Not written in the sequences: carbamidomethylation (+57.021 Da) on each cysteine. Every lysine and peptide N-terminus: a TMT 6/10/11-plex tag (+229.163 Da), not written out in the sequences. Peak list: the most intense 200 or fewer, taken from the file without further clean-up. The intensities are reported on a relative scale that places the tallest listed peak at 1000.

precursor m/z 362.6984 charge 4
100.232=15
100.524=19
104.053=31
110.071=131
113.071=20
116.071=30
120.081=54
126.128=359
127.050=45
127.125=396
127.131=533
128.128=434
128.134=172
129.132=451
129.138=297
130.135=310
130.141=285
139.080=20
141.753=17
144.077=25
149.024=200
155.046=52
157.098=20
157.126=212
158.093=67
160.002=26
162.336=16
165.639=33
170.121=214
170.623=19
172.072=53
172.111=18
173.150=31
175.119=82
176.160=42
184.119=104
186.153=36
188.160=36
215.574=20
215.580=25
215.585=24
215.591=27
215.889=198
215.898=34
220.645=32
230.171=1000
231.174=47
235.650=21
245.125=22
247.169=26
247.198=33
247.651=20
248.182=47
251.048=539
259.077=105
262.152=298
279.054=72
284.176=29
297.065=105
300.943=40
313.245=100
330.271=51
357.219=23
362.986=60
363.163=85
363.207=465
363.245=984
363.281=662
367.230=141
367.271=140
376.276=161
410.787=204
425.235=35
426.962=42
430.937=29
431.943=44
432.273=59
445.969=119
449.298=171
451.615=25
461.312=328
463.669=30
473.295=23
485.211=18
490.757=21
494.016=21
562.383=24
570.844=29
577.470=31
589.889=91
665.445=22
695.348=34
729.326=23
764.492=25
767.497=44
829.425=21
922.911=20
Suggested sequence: HTMDKDSR
Posterior probability: 90%
Share of listed intensity explained: 43%; Backbone bonds with an ion: 5 of 7; Protein's organism: Homo sapiens; Observed mass: 1446.764 Da
Marked peaks: 104.053 immonium M | 110.071 immonium H | 126.128 reporter | 127.125 reporter | 127.131 reporter | 128.128 reporter | 128.134 reporter | 129.132 reporter | 129.138 reporter | 130.135 reporter | 130.141 reporter | 158.093 y1-NH3 | 175.119 y1 | 184.119 b1++ | 230.171 intact tag | 231.174 intact tag M+1 | 245.125 y2-NH3 | 262.152 y2 | 367.230 b1 | 425.235 y5++ | 490.757 y6++

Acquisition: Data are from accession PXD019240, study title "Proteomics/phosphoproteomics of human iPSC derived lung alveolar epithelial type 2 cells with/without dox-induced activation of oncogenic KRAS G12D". The sample was sourced from Homo sapiens. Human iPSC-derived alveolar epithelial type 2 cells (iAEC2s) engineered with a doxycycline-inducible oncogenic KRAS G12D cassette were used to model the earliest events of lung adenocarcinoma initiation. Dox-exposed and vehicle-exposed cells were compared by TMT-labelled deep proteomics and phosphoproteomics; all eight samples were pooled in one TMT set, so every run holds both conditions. The enzyme used for digestion was trypsin. MS used: Q Exactive HF-X. These are deconvoluted peaks, so an ion of higher charge, the precursor included, can appear at its 1+ m/z.